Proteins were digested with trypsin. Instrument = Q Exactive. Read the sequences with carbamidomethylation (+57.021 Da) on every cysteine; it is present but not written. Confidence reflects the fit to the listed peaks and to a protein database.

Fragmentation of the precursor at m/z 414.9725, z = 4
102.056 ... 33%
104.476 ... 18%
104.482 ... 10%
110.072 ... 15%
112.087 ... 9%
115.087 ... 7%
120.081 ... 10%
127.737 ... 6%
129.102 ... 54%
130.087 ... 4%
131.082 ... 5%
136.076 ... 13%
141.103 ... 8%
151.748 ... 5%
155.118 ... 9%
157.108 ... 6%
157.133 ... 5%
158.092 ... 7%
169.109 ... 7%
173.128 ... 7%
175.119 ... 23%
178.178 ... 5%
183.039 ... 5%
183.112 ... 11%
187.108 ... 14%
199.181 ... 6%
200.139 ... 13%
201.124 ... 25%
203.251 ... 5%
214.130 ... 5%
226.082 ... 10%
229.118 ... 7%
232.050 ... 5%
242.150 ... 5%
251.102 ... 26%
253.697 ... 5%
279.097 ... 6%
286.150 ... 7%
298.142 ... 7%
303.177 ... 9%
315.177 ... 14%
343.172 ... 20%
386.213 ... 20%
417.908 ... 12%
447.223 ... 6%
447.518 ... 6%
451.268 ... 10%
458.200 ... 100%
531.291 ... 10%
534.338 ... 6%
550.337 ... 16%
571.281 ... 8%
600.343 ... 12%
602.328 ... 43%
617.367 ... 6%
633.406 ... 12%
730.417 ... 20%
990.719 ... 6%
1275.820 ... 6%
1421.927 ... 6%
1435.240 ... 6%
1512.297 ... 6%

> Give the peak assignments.
458.200 -> b4; 602.328 -> y5; 102.056 -> imm. E; 175.119 -> y1; 343.172 -> b3; 730.417 -> y6; 315.177 -> a3; 600.343 -> y10(2+); 531.291 -> y4; 303.177 -> y2; 112.087 -> imm. R-17; 571.281 -> b5; 158.092 -> y1-17; 286.150 -> b5(2+); 157.108 -> y1-18; 214.130 -> b2

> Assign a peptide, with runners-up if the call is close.
RGEDIENLKADLQR, 99%

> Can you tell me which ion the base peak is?
At m/z 458.200: b4, corresponding to the first 4 residues (RGED), charge 1+.

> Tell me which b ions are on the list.
b2, b3, b4 and b5.

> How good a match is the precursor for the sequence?
The m/z should be 414.9721 in theory, so the error is +1.1 ppm.